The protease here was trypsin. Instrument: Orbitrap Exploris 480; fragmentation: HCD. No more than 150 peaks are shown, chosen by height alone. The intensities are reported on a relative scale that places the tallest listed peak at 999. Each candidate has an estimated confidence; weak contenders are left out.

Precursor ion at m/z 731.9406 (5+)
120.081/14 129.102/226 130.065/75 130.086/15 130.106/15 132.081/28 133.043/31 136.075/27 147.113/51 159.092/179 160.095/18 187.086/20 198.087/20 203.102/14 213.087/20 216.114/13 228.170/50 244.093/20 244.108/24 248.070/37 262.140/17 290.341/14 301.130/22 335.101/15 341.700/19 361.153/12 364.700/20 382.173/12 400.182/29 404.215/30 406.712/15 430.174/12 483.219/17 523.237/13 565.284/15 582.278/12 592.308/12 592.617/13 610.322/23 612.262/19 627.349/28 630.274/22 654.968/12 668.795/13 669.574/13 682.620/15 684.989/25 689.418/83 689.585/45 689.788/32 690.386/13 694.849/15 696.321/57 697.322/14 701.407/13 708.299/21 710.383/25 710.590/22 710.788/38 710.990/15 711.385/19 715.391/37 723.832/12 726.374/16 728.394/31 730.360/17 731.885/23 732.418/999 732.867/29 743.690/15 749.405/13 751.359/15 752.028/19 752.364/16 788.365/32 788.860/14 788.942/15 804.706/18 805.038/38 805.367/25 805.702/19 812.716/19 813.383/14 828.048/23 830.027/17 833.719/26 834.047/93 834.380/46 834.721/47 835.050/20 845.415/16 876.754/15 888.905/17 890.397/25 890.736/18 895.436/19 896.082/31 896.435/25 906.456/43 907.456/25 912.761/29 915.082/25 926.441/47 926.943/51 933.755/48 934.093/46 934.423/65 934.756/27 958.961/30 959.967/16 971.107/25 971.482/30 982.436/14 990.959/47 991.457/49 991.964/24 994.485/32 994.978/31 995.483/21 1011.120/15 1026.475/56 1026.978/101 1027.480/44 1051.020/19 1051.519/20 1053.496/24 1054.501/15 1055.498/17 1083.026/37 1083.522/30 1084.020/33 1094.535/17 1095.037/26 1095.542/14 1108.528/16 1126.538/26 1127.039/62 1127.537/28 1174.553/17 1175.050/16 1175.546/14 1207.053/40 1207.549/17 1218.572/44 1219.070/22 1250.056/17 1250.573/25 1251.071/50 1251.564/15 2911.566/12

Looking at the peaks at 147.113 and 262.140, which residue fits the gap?
The peaks are 115.027 apart, matching aspartate (D) with residue mass 115.027.

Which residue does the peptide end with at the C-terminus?
K = lysine.

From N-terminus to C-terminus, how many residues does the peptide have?
Number of residues: 32.

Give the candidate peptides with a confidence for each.
KVPTSNTEGGWSC[Carbamidomethyl]SLAEYIRHNDM[Oxidation]PIYEAADK 0.99

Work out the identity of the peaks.
147.113 [y1]; 262.140 [y2]; 404.215 [y4]; 696.321 [y6]; 906.456 [y8]; 1053.496 [y9]; 788.365 [y13^2]; 926.441 [y15^2]; 990.959 [y16^2]; 1026.475 [y17^2]; 1083.026 [y18^2]; 1126.538 [y19^2]; 751.359 [y19^3]; 804.706 [y20^3]; 1250.056 [y21^2]; 833.719 [y21^3]; 933.755 [y24^3]; 228.170 [b2]; 627.349 [b6]; 728.394 [b7]; 364.700 [b7^2]; 971.482 [b10]; 129.102 [y1-18]; 130.086 [y1-17]; 958.961 [y16-64^2]; 982.436 [y16-17^2]; 994.485 [y17-64^2]; 1051.020 [y18-64^2]; 1094.535 [y19-64^2]; 610.322 [b6-17]; 710.383 [b7-18]; 896.435 [b9-18]; 244.093 [internal-EGG]; 301.130 [internal-GGW]; 335.101 [internal-SC[Carbamidomethyl]S]; 361.153 [internal-C[Carbamidomethyl]SL]; 400.182 [internal-PTSN]; 430.174 [internal-EGGW]; 523.237 [internal-RHND]; 630.274 [internal-PTSNTE]; 133.043 [immonium C(cam)]; 136.075 [immonium Y]; 159.092 [immonium W]; 130.106 [y1-18 M+1]; 160.095 [immonium W M+1]; 697.322 [y6 M+1]; 788.860 [y13^2 M+1]; 805.038 [y20^3 M+1]; 805.367 [y20^3 M+2]; 805.702 [y20^3 M+3]; 907.456 [y8 M+1]; 926.943 [y15^2 M+1]; 934.093 [y24^3 M+1]; 934.423 [y24^3 M+2]; 934.756 [y24^3 M+3]; 991.457 [y16^2 M+1]; 991.964 [y16^2 M+2]; 994.978 [y17-64^2 M+1]; 995.483 [y17-64^2 M+2]; 1026.978 [y17^2 M+1]; 1027.480 [y17^2 M+2]; 1051.519 [y18-64^2 M+1]; 1054.501 [y9 M+1]; 1055.498 [y9 M+2]; 1083.522 [y18^2 M+1]; 1084.020 [y18^2 M+2]; 1095.037 [y19-64^2 M+1]; 1095.542 [y19-64^2 M+2]; 1127.039 [y19^2 M+1]; 1127.537 [y19^2 M+2]

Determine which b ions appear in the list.
b2, b6, b7 and b10.

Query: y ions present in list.
y1, y2, y4, y6, y8, y9, y13, y15, y16, y17, y18, y19, y20, y21 and y24.